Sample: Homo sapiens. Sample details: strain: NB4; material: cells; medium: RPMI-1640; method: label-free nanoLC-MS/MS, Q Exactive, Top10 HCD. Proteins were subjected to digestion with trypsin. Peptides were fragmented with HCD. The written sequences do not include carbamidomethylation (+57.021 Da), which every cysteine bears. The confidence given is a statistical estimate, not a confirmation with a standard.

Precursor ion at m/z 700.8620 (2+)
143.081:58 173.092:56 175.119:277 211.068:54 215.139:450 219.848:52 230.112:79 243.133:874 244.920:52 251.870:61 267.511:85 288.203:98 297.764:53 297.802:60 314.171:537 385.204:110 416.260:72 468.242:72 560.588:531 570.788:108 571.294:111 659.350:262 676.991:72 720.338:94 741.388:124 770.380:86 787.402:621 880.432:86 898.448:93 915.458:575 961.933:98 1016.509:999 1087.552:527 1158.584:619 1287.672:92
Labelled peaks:
| m/z | ion |
|---|---|
| 175.119 | y1 |
| 288.203 | y2 |
| 416.260 | y3 |
| 659.350 | y5 |
| 787.402 | y6 |
| 915.458 | y7 |
| 1016.509 | y8 |
| 1087.552 | y9 |
| 1158.584 | y10 |
| 243.133 | b2 |
| 314.171 | b3 |
| 385.204 | b4 |
| 770.380 | y6-NH3 |
| 570.788 | y10-H2O++ |
| 468.242 | b5-H2O |
| 215.139 | a2 |
| 143.081 | internal-AA |
| 173.092 | internal-AT |
| 230.112 | internal-TQ |
| 571.294 | y10-H2O++ 13C |
First choice: LEAATQQNQ(+0.98)QLR
Confidence: tentative
Not ruled out: LEAATQQN(+0.98)QQLR (speculative); LEAATQQNQQ(+0.98)LR (speculative)
Positional isomers that this scan does not fully resolve.
Protein match: Golgin subfamily A member 2 (GOLGA2, Q08379) | Position in protein: 675-686 | Measured neutral mass: 1399.709 Da